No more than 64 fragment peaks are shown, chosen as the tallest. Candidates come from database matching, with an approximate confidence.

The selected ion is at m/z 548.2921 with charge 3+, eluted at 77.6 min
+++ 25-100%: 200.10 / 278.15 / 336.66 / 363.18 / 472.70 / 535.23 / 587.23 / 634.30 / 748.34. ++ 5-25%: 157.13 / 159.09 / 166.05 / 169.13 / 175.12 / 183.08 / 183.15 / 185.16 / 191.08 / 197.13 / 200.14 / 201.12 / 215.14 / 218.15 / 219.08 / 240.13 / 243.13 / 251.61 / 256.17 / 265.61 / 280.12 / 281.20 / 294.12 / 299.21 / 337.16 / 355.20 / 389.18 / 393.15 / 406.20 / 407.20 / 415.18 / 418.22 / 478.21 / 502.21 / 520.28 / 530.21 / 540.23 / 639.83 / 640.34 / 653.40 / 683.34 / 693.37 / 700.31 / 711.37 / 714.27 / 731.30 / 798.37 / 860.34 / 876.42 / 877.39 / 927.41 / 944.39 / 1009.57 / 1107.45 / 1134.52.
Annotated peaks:
* 175.12 = y(1)
* 200.14 = b(2)
* 281.20 = b(3)-H2O
* 299.21 = b(3)
* 355.20 = internal PIGS
* 363.18 = y(3)
* 478.21 = y(4)
* 535.23 = y(5)
* 634.30 = y(6)
* 653.40 = b(7)
* 748.34 = y(7)
* 877.39 = y(8)
* 1009.57 = b(10)
* 1134.52 = y(11)
Best hit: AKVPIGSLENVGDGMR, near certain
Calculated mass: 1641.8508 Da
Precursor error: +2.2 ppm
Order taken from the database: A1-K2, P4-I5, G6-S7, G14-M15
Likely also present: EGSHHGIEDYLEMK [z=3] - y(2) 278.15, y(3) 407.20, y(4) 520.28, y(5) 683.34, y(6) 798.37, y(7) 927.41

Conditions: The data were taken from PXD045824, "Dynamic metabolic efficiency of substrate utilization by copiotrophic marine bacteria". Species in the dataset: Alteromonas macleodii and Ruegeria pomeroyi DSS-3. Sample details: strain: DSS-3; material: cells; medium: glucose + acetate. The protease used was trypsin. Data were collected on Orbitrap Fusion.